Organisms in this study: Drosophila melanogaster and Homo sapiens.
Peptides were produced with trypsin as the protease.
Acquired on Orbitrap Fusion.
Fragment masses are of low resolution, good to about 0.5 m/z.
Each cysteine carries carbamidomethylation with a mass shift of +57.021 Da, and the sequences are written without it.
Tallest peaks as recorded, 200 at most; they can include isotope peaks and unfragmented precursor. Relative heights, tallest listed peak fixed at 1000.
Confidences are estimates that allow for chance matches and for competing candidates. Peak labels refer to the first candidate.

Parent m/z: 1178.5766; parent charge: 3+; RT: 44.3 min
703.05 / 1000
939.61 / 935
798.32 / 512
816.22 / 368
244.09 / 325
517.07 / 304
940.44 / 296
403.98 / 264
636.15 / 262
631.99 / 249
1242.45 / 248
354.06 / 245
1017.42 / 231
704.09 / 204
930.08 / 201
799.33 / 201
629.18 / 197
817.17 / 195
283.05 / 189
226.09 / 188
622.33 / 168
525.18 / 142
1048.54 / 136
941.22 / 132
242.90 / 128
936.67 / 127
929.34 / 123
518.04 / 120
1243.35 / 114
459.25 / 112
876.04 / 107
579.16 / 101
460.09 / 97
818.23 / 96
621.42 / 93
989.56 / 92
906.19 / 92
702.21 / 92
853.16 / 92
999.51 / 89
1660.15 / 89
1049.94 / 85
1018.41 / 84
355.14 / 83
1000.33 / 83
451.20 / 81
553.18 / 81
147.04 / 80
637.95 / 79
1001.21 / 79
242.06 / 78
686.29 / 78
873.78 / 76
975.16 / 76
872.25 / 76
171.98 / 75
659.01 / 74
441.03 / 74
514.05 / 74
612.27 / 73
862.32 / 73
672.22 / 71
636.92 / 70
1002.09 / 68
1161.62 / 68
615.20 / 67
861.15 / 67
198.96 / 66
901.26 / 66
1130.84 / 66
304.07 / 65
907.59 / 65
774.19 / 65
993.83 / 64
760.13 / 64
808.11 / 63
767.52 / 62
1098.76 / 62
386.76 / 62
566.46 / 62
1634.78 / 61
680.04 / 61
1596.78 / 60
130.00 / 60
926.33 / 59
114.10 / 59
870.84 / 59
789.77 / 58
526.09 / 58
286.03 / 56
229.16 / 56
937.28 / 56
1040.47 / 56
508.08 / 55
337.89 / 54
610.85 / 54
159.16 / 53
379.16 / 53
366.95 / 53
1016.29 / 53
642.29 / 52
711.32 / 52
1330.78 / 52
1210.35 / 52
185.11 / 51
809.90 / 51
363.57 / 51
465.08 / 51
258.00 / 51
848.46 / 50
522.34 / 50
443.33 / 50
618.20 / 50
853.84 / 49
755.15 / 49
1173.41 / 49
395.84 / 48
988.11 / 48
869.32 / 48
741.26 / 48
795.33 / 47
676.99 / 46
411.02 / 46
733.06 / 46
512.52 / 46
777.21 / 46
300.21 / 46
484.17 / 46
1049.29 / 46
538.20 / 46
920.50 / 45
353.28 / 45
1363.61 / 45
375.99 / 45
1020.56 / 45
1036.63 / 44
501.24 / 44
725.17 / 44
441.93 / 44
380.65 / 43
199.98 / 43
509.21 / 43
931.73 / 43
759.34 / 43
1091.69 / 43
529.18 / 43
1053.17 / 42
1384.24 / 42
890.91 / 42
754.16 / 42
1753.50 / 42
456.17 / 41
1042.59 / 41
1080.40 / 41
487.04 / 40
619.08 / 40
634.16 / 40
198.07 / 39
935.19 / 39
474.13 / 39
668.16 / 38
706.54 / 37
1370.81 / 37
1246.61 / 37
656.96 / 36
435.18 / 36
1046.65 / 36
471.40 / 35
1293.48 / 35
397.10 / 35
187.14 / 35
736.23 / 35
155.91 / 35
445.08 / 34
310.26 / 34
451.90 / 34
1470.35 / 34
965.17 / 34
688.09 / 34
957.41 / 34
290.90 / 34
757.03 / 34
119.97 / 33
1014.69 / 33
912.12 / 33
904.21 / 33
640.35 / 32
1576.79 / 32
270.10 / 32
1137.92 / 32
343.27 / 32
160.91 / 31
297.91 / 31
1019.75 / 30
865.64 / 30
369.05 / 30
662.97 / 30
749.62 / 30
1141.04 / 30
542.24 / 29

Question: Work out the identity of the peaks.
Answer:
m/z 147.04: y1 +K
m/z 244.09: y2 +P
m/z 629.18: y6
m/z 1017.42: y9 +PQY
m/z 1242.45: y11 +PQ
m/z 798.32: y14(2+) +PQQ
m/z 939.61: y17(2+) +PGQ
m/z 403.98: b3 +[Acetyl]-MDD
m/z 517.07: b4 +L
m/z 631.99: b5 +D
m/z 703.05: b6 +A
m/z 816.22: b7 +L
m/z 929.34: b8 +L
m/z 906.19: b17(2+)
m/z 226.09: y2-H2O
m/z 354.06: y3-H2O
m/z 375.99: a3
m/z 355.14: y3-H2O iso1
m/z 518.04: b4 iso1
m/z 704.09: b6 iso1
m/z 817.17: b7 iso1
m/z 1243.35: y11 iso1

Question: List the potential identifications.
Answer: [Acetyl]-MDDLDALLADLQNSVPGQPQQPQPQYGTVQPK
Assignment confidence: 0.99

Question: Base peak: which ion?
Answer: The peak at m/z 703.05 is b6: the first 6 residues (MDDLDA), charge 1+.

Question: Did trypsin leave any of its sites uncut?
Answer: Missed cleavages: none.